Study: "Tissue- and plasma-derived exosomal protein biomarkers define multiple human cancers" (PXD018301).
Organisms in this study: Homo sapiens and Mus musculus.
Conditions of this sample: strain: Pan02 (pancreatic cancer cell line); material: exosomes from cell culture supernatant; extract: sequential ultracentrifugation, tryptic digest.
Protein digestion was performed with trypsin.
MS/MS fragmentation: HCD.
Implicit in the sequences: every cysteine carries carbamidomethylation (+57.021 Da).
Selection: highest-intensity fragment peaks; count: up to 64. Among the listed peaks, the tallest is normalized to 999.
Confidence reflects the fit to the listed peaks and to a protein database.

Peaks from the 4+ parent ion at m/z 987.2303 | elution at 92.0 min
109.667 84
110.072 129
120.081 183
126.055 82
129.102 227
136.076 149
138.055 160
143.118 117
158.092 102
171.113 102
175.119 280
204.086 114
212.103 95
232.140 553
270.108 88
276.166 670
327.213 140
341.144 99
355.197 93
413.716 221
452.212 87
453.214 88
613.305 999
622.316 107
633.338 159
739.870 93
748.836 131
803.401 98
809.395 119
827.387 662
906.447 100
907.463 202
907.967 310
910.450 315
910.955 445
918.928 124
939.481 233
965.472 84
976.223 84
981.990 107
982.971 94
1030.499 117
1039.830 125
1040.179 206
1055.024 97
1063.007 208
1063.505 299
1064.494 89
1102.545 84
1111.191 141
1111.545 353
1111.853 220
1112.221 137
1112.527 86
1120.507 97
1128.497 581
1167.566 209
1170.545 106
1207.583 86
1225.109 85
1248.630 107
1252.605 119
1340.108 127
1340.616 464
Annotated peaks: 120.081 = F immonium, 136.076 = Y immonium, 143.118 = a2, 158.092 = y1-NH3, 171.113 = b2, 175.119 = y1, 212.103 = int PN, 232.140 = y2, 327.213 = b3, 341.144 = int PNE, 413.716 = b8++, 613.305 = b6, 633.338 = b12++, 748.836 = y12++, 803.401 = b15++, 809.395 = b8-NH3, 827.387 = y7, 906.447 = b9-NH3, 910.450 = b17++, 910.955 = b17++ M+1, 939.481 = b26+++, 982.971 = y16-H2O++, 1039.830 = b28+++, 1040.179 = y27+++, 1055.024 = b20++, 1063.007 = y18++, 1063.505 = y18++ M+1, 1111.191 = y29+++, 1120.507 = y19++, 1128.497 = y9, 1248.630 = b12-NH3, 1340.108 = y23++, 1340.616 = y23++ M+1
Assignment: AVRGNDGRPTQLPNEVN[Deamidated]AAFPLERPDWDYTTTEGR via the M+2 peak (0.90)
Modifications: deamidation on N17; Elemental formula: C170H259N51O58; Monoisotopic mass: 3942.8885 Da; Backbone bonds with an ion: 14 of 34; Precursor neutral mass: 3944.892 Da (M+2 peak)